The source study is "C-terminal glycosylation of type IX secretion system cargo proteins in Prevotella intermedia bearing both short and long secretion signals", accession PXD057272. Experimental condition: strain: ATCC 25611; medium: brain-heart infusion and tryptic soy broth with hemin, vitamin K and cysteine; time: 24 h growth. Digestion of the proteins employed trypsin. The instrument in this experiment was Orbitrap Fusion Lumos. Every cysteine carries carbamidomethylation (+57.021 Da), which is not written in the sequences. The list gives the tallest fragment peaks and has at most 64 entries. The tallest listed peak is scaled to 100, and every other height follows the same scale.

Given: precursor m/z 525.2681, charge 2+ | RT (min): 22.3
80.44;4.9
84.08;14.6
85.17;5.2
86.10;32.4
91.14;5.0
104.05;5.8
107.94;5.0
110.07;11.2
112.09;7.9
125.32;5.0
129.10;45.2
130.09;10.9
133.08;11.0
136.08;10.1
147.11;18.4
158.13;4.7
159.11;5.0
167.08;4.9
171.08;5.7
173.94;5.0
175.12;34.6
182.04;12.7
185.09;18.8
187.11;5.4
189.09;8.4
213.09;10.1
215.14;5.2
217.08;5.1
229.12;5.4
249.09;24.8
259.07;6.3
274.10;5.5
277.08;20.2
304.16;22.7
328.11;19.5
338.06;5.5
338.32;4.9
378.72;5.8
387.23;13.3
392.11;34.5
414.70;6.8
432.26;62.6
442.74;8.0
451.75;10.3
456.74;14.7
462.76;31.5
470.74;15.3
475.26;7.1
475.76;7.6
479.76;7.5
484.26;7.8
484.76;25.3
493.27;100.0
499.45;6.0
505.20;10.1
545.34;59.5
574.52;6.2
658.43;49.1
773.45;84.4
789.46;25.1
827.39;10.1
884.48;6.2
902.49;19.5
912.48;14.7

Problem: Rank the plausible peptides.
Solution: M[Oxidation]EDLIKER (confidence 0.99)

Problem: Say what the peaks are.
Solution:
| m/z | ion |
|---|---|
| 84.08 | immonium K-NH3 |
| 86.10 | immonium L/I |
| 112.09 | immonium R-NH3 |
| 175.12 | y1+ |
| 213.09 | b2-CH4SO+ |
| 229.12 | int(DL) |
| 249.09 | a2+ |
| 259.07 | b2-H2O+ |
| 277.08 | b2+ |
| 304.16 | y2+ |
| 328.11 | b3-CH4SO+ |
| 378.72 | y6-NH3++ |
| 387.23 | y6++ |
| 392.11 | b3+ |
| 432.26 | y3+ |
| 442.74 | y7-H2O++ |
| 451.75 | y7++ |
| 493.27 | parent-CH4SO++ |
| 505.20 | b4+ |
| 545.34 | y4+ |
| 658.43 | y5+ |
| 773.45 | y6+ |
| 884.48 | y7-H2O+ |
| 902.49 | y7+ |

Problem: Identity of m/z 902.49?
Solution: Peak m/z 902.49 -> y7+: the last 7 residues (EDLIKER), charge 1+.

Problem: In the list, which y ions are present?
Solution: y1, y2, y3, y4, y5, y6 and y7.